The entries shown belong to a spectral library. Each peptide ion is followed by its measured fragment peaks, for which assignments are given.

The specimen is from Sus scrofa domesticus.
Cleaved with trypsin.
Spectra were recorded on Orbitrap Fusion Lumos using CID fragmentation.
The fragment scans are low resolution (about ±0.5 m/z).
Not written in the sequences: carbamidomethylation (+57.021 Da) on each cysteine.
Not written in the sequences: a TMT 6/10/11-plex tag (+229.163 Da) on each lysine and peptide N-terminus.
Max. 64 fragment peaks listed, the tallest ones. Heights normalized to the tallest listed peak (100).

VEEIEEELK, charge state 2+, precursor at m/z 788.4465
-----
230.11 [10%]
329.18 [15%] = b1
376.19 [29%] = y1
458.14 [22%] = b2
489.30 [38%] = y2
587.19 [37%] = b3
588.04 [11%] = b3 isotope
612.30 [11%]
618.26 [27%] = y3
619.68 [15%]
670.73 [24%]
675.24 [25%]
696.38 [15%]
700.43 [32%] = b4
703.02 [11%]
709.43 [19%]
723.06 [15%]
724.19 [17%]
725.06 [13%]
729.30 [12%] = y4-H2O
730.94 [35%]
731.88 [13%]
738.66 [21%]
739.65 [17%]
744.23 [10%]
745.47 [12%]
747.39 [38%] = y4
751.10 [11%]
755.20 [15%]
759.10 [15%]
760.52 [30%]
763.18 [15%]
765.04 [12%]
766.02 [20%]
767.05 [46%]
767.98 [14%]
770.29 [32%]
771.52 [15%]
772.46 [14%]
773.13 [11%]
777.20 [19%]
779.44 [36%] = parent-H2O++
829.39 [42%] = b5
837.58 [12%]
858.47 [11%]
876.34 [36%] = y5
958.34 [33%] = b6
989.41 [38%] = y6
990.12 [11%]
1013.85 [14%]
1014.72 [38%]
1059.67 [14%]
1087.42 [62%] = b7
1096.09 [100%]
1103.22 [10%]
1118.51 [36%] = y7
1200.53 [25%] = b8
1247.55 [52%] = y8
1346.60 [17%]
1417.61 [39%]
1418.62 [40%]
1419.61 [20%]
1420.59 [19%]
1421.65 [25%]
-----
Posterior probability: 99%

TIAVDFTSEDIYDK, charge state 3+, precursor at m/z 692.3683
-----
376.21 [24%] = y1
377.25 [4%] = y1 isotope
433.11 [5%]
444.18 [4%] = b2
473.09 [4%]
489.08 [9%] = b7++
490.14 [11%]
491.12 [35%] = y2
492.23 [9%] = y2 isotope
501.19 [6%]
507.20 [6%]
515.06 [7%]
523.95 [9%] = b8-H2O++
533.80 [4%]
559.09 [5%]
588.57 [14%] = b9-H2O++
594.13 [7%]
597.29 [4%]
603.09 [18%]
608.17 [7%]
614.27 [12%] = b4
622.18 [6%]
636.25 [14%] = y3-H2O
637.59 [7%]
645.60 [4%]
646.31 [4%]
654.65 [100%] = b10++
658.92 [9%]
660.80 [4%]
664.39 [4%]
671.12 [5%]
672.95 [3%]
674.29 [8%]
675.54 [22%]
677.63 [5%]
679.16 [3%]
681.08 [22%]
683.73 [5%]
702.30 [4%]
709.35 [6%]
711.25 [31%] = b11++
712.03 [41%]
727.92 [5%]
728.70 [15%]
729.59 [11%]
737.74 [5%]
756.31 [3%]
767.37 [7%] = y4
785.42 [7%]
793.44 [76%]
850.69 [7%]
872.26 [4%]
876.32 [9%] = b6
877.55 [7%]
882.32 [7%] = y5
883.31 [7%]
884.31 [6%]
890.30 [7%]
959.39 [4%]
977.47 [8%] = b7
978.46 [6%] = b7 isotope
1117.56 [4%]
1308.55 [8%] = b10
1309.60 [8%] = b10 isotope
-----
Posterior probability: 99%

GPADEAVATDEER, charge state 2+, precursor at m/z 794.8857
-----
272.06 [7%]
287.12 [3%] = b1
304.16 [5%] = y2
433.13 [9%] = y3
484.97 [5%]
534.08 [9%]
570.18 [23%] = b4
696.06 [2%]
699.43 [6%]
713.60 [6%]
720.17 [5%] = y6
723.58 [2%]
729.49 [25%]
735.26 [5%]
741.01 [2%]
742.02 [2%]
744.52 [2%]
748.40 [4%]
754.21 [7%]
756.06 [10%]
758.28 [3%]
760.68 [2%]
762.26 [100%]
765.09 [3%]
767.76 [4%]
770.19 [7%] = b6
771.65 [4%]
772.82 [7%]
773.73 [3%]
774.75 [2%]
776.66 [4%]
777.29 [5%]
779.12 [2%]
780.27 [2%]
782.87 [2%]
785.74 [9%] = parent-H2O++
819.39 [2%] = y7
859.00 [4%]
869.37 [10%] = b7
888.44 [2%]
890.23 [6%]
940.39 [6%] = b8
1001.43 [4%] = y9-H2O
1018.78 [2%]
1019.40 [23%] = y9
1020.43 [2%] = y9 isotope
1041.45 [3%] = b9
1134.52 [3%] = y10
1156.51 [21%] = b10
1157.63 [3%] = b10 isotope
1217.41 [2%]
1218.43 [5%]
1219.36 [2%]
1285.51 [10%] = b11
1302.50 [6%] = y12
1317.59 [27%]
1318.48 [3%]
1359.60 [4%]
1414.58 [6%] = b12
1430.53 [6%]
1431.55 [6%]
1432.53 [3%]
1433.40 [3%]
1434.44 [3%]
-----
Posterior probability: 99%